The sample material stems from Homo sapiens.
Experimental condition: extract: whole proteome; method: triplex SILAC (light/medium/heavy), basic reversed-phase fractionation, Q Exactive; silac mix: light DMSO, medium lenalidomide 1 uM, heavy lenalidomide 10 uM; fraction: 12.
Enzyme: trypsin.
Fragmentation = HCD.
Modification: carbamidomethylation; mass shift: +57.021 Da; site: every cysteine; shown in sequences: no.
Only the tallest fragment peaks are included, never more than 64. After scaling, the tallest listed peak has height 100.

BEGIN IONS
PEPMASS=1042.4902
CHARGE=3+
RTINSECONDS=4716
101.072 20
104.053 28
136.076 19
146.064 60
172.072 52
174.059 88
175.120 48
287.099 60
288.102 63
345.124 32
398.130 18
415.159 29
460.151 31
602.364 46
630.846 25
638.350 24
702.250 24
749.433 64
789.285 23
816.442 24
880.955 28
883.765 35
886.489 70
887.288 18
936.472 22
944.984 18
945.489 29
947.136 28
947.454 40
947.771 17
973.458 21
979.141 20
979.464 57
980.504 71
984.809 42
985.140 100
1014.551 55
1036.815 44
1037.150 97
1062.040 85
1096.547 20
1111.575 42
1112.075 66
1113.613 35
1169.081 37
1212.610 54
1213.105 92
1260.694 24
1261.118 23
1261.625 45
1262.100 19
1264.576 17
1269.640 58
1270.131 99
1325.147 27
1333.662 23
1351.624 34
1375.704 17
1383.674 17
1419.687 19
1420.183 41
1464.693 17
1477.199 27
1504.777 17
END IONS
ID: (ac)-MNGDQNSDVYAQEKQDFVQHFSQIVR
Match confidence: 99%
Monoisotopic mass: 3124.4309 Da
Precursor mass error: +5.7 ppm
Explained intensity: 83%
Cleavages seen: 21 of 25
Protein: Farnesyl pyrophosphate synthase (FDPS, P14324)
Location: 67-92
Organism: Homo sapiens
Order not shown by the fragments: K14-Q15, S22-V25
Peak labels: 175.120 is y(1) | 602.364 is y(5) | 749.433 is y(6) | 886.489 is y(7) | 1014.551 is y(8) | 1113.613 is y(9) | 1260.694 is y(10) | 630.846 is y(10)^2 | 1375.704 is y(11) | 816.442 is y(13)^2 | 880.955 is y(14)^2 | 944.984 is y(15)^2 | 980.504 is y(16)^2 | 1062.040 is y(17)^2 | 1111.575 is y(18)^2 | 1169.081 is y(19)^2 | 1212.610 is y(20)^2 | 1269.640 is y(21)^2 | 1333.662 is y(22)^2 | 1419.687 is y(24)^2 | 984.809 is y(25)^3 | 174.059 is b(1) | 288.102 is b(2) | 345.124 is b(3) | 460.151 is b(4) | 702.250 is b(6) | 789.285 is b(7) | 936.472 is y(15)-17^2 | 1261.118 is y(21)-17^2 | 1325.147 is y(22)-17^2 | 887.288 is b(8)-17 | 146.064 is a(1) | 1036.815 is p-17^3 | 172.072 is internal NG | 287.099 is internal NGD | 415.159 is internal NGDQ | 101.072 is imm(Q) | 104.053 is imm(M) | 136.076 is imm(Y) | 945.489 is y(15)^2 13C | 985.140 is y(25)^3 13C | 1037.150 is p-17^3 13C | 1112.075 is y(18)^2 13C | 1213.105 is y(20)^2 13C | 1261.625 is y(21)-17^2 13C | 1270.131 is y(21)^2 13C | 1420.183 is y(24)^2 13C